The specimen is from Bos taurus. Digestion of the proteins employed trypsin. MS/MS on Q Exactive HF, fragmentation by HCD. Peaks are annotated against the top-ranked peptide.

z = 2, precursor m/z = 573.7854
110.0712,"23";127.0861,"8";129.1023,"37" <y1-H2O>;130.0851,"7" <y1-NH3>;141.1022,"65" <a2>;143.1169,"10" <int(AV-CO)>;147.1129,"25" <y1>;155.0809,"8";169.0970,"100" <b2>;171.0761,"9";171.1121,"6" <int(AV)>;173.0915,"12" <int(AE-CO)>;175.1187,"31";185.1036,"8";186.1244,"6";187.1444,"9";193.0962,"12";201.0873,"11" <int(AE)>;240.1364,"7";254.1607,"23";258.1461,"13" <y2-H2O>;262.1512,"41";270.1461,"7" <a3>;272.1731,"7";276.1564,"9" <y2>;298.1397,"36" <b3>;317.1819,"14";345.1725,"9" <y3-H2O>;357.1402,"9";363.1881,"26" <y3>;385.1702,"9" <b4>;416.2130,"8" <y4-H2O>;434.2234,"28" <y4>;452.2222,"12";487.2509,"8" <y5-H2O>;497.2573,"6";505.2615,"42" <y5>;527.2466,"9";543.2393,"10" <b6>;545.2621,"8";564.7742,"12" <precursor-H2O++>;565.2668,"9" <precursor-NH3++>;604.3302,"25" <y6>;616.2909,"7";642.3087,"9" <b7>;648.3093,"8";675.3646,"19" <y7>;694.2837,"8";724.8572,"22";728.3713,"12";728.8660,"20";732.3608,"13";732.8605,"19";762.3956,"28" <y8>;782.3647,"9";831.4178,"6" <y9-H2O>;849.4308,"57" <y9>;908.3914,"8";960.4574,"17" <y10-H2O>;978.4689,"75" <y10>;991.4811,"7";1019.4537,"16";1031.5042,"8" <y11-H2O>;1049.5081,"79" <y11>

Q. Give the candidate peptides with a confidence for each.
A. PAESSAVAASEK
Confidence: high

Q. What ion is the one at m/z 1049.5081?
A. m/z 1049.5081 represents y11, namely the last 11 residues (AESSAVAASEK), charge 1+.

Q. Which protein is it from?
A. NADH dehydrogenase [ubiquinone] 1 alpha subcomplex subunit 7 (NDUFA7, Q05752), residues 81 to 92.

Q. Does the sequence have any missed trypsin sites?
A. Missed cleavages: none.

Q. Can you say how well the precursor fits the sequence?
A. The expected m/z is 573.7855, making the error -0.2 ppm.